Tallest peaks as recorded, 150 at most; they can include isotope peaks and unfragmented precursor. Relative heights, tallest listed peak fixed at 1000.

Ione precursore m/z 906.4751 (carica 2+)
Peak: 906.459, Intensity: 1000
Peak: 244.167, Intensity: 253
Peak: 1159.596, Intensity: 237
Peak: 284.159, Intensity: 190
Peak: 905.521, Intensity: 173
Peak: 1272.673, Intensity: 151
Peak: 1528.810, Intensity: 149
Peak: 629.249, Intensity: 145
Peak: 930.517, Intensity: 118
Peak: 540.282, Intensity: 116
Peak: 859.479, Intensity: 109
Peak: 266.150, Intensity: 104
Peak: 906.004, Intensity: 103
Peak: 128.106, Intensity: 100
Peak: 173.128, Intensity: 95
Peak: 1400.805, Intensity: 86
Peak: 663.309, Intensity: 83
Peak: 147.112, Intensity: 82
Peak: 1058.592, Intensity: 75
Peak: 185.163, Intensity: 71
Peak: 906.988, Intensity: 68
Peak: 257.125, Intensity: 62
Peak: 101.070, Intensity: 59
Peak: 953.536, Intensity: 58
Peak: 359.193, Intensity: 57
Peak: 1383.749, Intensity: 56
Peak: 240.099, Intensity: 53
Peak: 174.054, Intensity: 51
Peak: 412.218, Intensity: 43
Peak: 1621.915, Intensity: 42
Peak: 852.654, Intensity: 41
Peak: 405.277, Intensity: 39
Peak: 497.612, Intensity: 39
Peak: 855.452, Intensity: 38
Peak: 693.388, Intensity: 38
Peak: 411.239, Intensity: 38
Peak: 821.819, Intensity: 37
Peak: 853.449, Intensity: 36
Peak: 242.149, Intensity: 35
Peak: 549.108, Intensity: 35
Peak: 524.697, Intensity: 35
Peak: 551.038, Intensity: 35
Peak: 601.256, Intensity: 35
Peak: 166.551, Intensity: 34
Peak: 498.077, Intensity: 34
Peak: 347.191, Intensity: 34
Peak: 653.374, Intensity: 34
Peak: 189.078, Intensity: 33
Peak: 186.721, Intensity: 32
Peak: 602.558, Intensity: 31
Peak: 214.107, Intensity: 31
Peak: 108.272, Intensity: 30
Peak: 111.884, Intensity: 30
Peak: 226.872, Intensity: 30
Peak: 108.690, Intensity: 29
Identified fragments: [(147.112, "y1"), (347.191, "y3"), (1159.596, "y11"), (1272.673, "y12"), (1528.810, "y14"), (284.159, "b2"), (412.218, "b3"), (540.282, "b4"), (266.150, "b2-H2O"), (128.106, "a1"), (101.070, "imm(Q)")]
Proposed peptides:
#1 (+42.01)-LQQQLTQAAQELAAEK (0.90)
Calculated mass: 1810.9425 Da
Source protein: Early endosome antigen 1 (EEA1, Q15075)
Organism: Homo sapiens
Neutral mass: 1810.936 Da

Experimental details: Sample species: Homo sapiens. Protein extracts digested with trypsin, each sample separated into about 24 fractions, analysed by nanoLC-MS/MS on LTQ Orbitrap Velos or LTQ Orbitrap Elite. The digestion used trypsin. These are HCD spectra.